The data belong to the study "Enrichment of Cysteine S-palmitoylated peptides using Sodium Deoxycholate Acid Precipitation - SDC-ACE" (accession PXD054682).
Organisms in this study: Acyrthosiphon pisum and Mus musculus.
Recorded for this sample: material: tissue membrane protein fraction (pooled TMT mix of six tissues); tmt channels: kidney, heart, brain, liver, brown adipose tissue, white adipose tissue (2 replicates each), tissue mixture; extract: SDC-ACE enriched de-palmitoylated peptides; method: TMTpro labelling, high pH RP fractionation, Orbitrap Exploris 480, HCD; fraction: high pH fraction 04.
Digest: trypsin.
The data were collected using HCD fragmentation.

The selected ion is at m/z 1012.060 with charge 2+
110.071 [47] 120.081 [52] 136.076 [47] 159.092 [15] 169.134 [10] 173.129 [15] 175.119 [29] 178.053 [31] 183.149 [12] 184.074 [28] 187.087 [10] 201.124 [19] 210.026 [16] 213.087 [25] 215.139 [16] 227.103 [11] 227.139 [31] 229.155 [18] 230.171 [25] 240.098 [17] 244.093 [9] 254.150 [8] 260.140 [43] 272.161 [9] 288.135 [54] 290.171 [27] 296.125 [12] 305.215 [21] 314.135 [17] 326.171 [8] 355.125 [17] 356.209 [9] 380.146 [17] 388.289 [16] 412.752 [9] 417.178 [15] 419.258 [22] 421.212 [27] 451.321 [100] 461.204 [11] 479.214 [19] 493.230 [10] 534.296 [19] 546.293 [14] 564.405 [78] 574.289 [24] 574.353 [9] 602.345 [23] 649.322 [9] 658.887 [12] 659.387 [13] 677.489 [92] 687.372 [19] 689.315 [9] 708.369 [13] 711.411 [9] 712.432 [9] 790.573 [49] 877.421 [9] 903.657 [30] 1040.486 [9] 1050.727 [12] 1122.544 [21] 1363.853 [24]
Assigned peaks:
451.32  y1
564.41  y2
677.49  y3
790.57  y4
903.66  y5
1050.73  y6
1363.85  y9
288.14  b2
417.18  b3
260.14  a2
296.13  internal PDT-H2O
314.14  internal PDT
461.20  internal PDTF
574.29  internal PDTFL
687.37  internal PDTFLI
120.08  immonium F
159.09  immonium W
305.22  whole tag
Candidate: TWEQDPDTFLIIIK[TMTpro]
Posterior probability: 99%
Alternatives: none in contention
Elemental formula: C89[13C]7H148N18[15N]2O27 | Monoisotopic mass: 2022.0998 Da | Explained intensity: 46% | Backbone bonds with an ion: 9 of 13 | Measured neutral mass: 2022.105 Da | Order not fixed by the main ion series: T1-W2, Q4-D5, P6-T8